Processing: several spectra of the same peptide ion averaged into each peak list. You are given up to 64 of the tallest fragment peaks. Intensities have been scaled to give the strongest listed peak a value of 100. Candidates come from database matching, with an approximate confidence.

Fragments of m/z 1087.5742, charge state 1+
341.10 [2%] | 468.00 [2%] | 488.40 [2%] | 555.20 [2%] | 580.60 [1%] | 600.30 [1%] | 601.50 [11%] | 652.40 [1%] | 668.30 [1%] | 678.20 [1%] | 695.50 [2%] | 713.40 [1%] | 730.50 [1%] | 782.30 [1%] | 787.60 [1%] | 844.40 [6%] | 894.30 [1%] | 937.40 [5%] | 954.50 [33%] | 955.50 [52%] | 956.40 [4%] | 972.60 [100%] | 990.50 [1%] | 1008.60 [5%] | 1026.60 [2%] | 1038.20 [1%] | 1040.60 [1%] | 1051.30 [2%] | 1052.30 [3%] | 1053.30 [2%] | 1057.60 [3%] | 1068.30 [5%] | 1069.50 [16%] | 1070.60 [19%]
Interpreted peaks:
601.50 y5
695.50 b7-H2O
954.50 y9-H2O
955.50 y9-NH3
956.40 y9-NH3 M+1
972.60 y9
1069.50 parent-H2O
1070.60 parent-NH3
Plausible peptides:
- DQGGELLSLR - near certain, 99%
Modified residues: none
Calculated monoisotopic mass: 1086.5669 Da
Explained intensity: 81%

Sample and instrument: The sample was obtained from Homo sapiens. Precursors were fragmented using CID. Fragments were measured at unit resolution, so match them within 0.5 m/z.